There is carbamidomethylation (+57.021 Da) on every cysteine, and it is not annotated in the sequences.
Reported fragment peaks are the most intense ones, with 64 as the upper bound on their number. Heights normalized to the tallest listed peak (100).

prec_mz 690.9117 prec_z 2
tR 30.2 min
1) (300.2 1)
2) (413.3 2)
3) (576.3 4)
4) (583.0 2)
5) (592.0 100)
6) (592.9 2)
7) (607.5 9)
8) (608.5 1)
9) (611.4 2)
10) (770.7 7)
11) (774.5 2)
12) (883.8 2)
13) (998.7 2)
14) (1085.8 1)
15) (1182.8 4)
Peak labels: y10^2 (592.0), y5 (607.5), y5 13C (608.5), b6 (611.4), y6 (770.7), b7 (774.5), y8 (998.7), y9 (1085.8), y10 (1182.8)
Candidate sequences: {"VVPSDLYPLVLR(+10.01)": 0.99}
Mods: a heavy SILAC label on R12 | Formula: C59[13C]6H107N11[15N]4O17 | Monoisotopic mass: 1379.8052 Da | Mass error: +2.6 ppm | Bond coverage: 5 of 11 | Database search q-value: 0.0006 | Protein: Nucleolar and coiled-body phosphoprotein 1 (Nolc1, E9Q5C9) | Location: 9-20 | Taxon: Mus musculus | Precursor neutral mass: 1379.809 Da

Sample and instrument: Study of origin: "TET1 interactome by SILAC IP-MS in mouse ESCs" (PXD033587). Organism(s): Mus musculus. Sample details: material: embryonic stem cells; silac mix: empty vector IP (light) vs Tet1 FLAG IP (heavy). Digestion: trypsin. Fragmentation by CID; spectra measured on LTQ Orbitrap Velos. Fragment masses are of low resolution, good to about 0.5 m/z.